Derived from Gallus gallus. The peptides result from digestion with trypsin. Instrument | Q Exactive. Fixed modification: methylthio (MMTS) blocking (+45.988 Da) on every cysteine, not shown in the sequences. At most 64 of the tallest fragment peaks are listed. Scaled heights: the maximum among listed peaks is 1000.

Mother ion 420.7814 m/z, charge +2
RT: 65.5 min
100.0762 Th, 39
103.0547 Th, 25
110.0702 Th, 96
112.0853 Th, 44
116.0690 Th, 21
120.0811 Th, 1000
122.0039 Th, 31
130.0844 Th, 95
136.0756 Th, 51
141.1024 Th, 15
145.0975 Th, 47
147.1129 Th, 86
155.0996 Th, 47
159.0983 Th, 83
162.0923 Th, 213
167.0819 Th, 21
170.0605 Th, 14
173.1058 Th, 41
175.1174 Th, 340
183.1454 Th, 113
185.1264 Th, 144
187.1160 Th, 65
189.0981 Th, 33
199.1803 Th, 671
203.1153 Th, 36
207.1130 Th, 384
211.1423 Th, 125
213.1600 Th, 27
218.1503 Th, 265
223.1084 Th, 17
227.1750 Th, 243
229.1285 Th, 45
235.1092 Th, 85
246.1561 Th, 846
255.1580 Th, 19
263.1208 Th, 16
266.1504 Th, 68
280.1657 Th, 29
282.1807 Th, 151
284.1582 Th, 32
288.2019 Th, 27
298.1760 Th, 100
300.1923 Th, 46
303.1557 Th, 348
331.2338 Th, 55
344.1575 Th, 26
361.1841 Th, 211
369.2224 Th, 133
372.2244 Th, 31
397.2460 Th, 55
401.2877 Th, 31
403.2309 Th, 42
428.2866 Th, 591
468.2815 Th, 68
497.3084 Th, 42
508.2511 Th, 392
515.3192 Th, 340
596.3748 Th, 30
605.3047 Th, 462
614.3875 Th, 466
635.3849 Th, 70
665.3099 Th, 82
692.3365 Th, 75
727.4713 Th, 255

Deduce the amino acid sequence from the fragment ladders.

Taking the precursor at m/z 420.7814 with its charge of 2+, we get a neutral mass of 839.548 Da.

y ions: C-terminus first, starting mass water plus a proton (19.018):
y1 147.1129: +128.0951 = K
y2 218.1503: +71.0374 = A
y3 331.2338: +113.0835 = L/I
y4 428.2866: +97.0528 = P
y5 515.3192: +87.0326 = S
y6 614.3875: +99.0683 = V
y7 727.4713: +113.0838 = L/I
Remaining mass between the last y ion and MH+: 113.08 = L/I

The matched sequence, ILVSPLAK, has a theoretical mass of 839.548 Da. Caveat: nothing in these steps tells L from I.

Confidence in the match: almost certain
Explained peaks: 130.08 y1-NH3, 147.11 y1, 199.18 a2, 218.15 y2, 227.18 b2, 266.15 VSP-H2O internal, 280.17 SPL-H2O internal, 282.18 PLA internal, 284.16 VSP internal, 298.18 SPL internal, 300.19 LVS internal, 331.23 y3, 397.25 LVSP internal, 428.29 y4, 497.31 y5-H2O, 515.32 y5, 596.37 y6-H2O, 614.39 y6, 727.47 y7